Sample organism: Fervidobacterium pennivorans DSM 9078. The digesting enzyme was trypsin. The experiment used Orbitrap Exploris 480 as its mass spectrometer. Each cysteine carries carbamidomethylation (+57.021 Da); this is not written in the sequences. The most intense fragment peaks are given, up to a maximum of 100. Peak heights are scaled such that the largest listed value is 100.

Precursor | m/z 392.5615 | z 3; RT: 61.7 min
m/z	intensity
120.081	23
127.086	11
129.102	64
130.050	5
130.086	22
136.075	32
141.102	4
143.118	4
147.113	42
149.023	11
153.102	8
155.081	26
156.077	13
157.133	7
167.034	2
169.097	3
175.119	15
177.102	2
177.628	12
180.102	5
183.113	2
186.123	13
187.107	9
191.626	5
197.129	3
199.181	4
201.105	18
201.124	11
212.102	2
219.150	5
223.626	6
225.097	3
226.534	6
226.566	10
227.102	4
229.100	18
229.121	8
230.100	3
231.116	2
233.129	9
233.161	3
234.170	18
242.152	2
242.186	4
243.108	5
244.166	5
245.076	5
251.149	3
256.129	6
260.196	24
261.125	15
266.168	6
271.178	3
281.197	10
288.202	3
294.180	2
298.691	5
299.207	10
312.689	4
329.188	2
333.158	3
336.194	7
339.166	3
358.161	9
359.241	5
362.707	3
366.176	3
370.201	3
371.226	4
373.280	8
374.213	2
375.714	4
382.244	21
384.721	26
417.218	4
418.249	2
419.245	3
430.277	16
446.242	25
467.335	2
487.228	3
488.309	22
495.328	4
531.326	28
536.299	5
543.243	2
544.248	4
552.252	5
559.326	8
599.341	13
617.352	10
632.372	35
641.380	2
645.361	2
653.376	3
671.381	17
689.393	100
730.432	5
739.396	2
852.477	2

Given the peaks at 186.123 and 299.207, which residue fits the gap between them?
Delta = 113.084; match: leucine or isoleucine (L/I) (residue mass 113.084).

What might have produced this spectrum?
GKIM[+15.9949]LEDLLK (secure)

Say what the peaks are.
  129.10 y(1)-H2O
  130.09 y(1)-NH3
  141.10 b(3)-H2O^2
  147.11 y(1)
  169.10 b(2)-NH3
  186.12 b(2)
  223.63 b(4)^2
  242.19 y(2)-H2O
  260.20 y(2)
  281.20 b(3)-H2O
  299.21 b(3)
  358.16 int(LED)
  371.23 p-CH4SO^3
  373.28 y(3)
  374.21 int(IM[+15.9949]L)
  382.24 b(4)-CH4SO
  418.25 a(4)
  446.24 b(4)
  488.31 y(4)
  495.33 b(5)-CH4SO
  559.33 b(5)
  599.34 y(5)-H2O
  617.35 y(5)
  730.43 y(6)
  739.40 b(7)-CH4SO
  852.48 b(8)-CH4SO

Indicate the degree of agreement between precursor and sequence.
The calculated m/z equals 392.5617; accordingly, the error equals -0.4 ppm.

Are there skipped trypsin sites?
n = 1; after K2.